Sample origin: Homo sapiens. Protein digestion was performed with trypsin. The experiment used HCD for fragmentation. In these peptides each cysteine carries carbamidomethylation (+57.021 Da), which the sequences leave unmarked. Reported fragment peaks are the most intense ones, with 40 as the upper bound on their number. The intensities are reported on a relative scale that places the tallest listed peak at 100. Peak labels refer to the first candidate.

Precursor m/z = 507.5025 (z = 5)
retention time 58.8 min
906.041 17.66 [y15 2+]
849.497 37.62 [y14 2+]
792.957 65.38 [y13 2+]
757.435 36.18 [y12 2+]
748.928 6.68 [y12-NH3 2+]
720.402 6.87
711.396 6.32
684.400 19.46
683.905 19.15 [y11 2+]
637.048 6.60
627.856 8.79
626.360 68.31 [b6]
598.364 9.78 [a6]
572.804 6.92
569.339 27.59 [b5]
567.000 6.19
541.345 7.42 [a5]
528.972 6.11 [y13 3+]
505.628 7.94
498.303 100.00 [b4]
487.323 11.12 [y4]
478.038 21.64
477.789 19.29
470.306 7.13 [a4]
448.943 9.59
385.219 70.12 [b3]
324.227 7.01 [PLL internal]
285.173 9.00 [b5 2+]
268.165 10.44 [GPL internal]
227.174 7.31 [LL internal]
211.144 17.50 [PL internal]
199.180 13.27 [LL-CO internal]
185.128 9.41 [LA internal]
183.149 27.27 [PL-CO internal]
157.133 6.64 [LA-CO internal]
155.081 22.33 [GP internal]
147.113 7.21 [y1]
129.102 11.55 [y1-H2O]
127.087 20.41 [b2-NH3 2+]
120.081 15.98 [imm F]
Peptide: RLDLAGPLLAFLFRGMFKNLLK, almost certain, 99%
Elemental formula: C121H197N31O26S | Calculated mass: 2532.4767 Da | Explained intensity: 85% | Backbone bonds with an ion: 11 of 21 | Measured neutral mass: 2532.476 Da | Residues whose order the peaks leave open: R1-D3, L12-K18, N19-L21